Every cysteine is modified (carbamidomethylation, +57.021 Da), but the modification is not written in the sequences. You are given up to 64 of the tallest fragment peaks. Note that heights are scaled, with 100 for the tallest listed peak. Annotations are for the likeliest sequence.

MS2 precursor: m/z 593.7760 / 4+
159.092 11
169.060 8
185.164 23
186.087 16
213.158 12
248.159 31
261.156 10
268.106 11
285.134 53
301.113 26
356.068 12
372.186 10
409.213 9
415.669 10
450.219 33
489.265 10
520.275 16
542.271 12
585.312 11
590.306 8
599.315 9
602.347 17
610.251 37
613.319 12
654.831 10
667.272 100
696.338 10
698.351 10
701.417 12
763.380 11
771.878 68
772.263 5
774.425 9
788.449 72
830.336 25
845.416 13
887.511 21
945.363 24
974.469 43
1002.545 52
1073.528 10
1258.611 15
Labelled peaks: y2 at 248.159, y4 at 450.219, y5 at 610.251, y6 at 667.272, y7 at 830.336, y7^2+ at 415.669, y8 at 945.363, b2 at 285.134, b6 at 774.425, b9^2+ at 520.275, b10^2+ at 613.319, b10^3+ at 409.213, b13^2+ at 771.878, b11-H2O^2+ at 654.831, Imm-W at 159.092
Top hit: FHKFTIGHAWTTDYGCSDTK, 0.99
PTMs: only the fixed ones | Elemental formula: C107H150N28O32S | Explained intensity: 49% | Cleavages seen: 10 of 19 | From protein: Prolyl endopeptidase (Prep, Q9QUR6) | Neutral mass: 2371.075 Da
Probably co-isolated: GQDVSVLEVGGK, 2+, precursor 594.32. Ions: b2 at 186.087, y3 at 261.156, b3 at 301.113, y5 at 489.265, y6 at 602.347, y7 at 701.417, y8 at 788.449, y10 at 1002.545

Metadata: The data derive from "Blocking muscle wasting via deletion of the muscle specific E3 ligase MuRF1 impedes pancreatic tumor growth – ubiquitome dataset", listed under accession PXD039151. Sample source (organism): Mus musculus. Experimental condition: material: tibialis anterior muscle (pooled); extract: diGly (K-ε-GG) ubiquitin remnant peptide enrichment. Peptides were produced with trypsin as the protease. The peptide ions were fragmented by HCD; the mass spectrometer was Orbitrap Fusion Lumos.